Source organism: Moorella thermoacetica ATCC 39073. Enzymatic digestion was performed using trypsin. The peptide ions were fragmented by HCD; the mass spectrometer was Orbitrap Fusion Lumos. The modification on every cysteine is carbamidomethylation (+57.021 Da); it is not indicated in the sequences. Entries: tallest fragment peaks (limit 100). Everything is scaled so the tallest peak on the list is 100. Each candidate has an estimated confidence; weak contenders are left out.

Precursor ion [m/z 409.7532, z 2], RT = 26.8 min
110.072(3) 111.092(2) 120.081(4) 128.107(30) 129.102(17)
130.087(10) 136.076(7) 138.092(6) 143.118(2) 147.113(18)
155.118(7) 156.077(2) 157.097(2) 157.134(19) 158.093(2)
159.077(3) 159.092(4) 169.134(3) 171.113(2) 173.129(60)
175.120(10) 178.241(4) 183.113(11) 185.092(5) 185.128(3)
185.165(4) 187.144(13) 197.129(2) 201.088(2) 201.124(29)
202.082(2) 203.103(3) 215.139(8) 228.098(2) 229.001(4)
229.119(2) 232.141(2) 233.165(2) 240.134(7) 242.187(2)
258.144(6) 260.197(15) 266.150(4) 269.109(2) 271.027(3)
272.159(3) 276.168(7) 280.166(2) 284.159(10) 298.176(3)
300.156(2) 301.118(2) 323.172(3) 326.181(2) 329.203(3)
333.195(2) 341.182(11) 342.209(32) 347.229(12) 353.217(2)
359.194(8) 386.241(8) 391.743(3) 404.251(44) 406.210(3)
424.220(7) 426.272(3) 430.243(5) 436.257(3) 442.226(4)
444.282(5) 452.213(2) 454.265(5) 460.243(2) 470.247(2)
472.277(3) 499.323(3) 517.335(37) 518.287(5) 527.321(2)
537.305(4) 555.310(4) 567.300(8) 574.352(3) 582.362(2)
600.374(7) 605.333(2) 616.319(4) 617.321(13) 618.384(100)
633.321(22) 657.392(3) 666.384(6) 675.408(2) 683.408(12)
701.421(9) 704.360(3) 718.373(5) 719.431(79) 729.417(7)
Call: VTTLGSLK (confident, 99%)
Modifications: none
Formula: C36H67N9O12
Calculated mass: 817.4909 Da
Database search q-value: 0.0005
Protein: Riboflavin synthase (Moth_0916, Q2RK06)
Precursor neutral mass: 817.492 Da
Fragment matches: y1 147.113; y2 260.197; y3 347.229; y4 404.251; y5 517.335; y6 618.384; y7 719.431; b2 201.124; b5 472.277; y1-H2O 129.102; y1-NH3 130.087; y2-H2O 242.187; y4-H2O 386.241; y5-H2O 499.323; y6-H2O 600.374; y7-H2O 701.421; b2-H2O 183.113; b3-H2O 284.159; b5-H2O 454.265; a2 173.129; a5 444.282; internal-LG-CO 143.118; internal-LG 171.113; internal-TT-H2O 185.092; internal-TL-CO 187.144; internal-TL-H2O 197.129; internal-TT 203.103; internal-TL 215.139; internal-LGS-H2O 240.134; internal-LGS 258.144; internal-TLG 272.159; internal-TLGS 359.194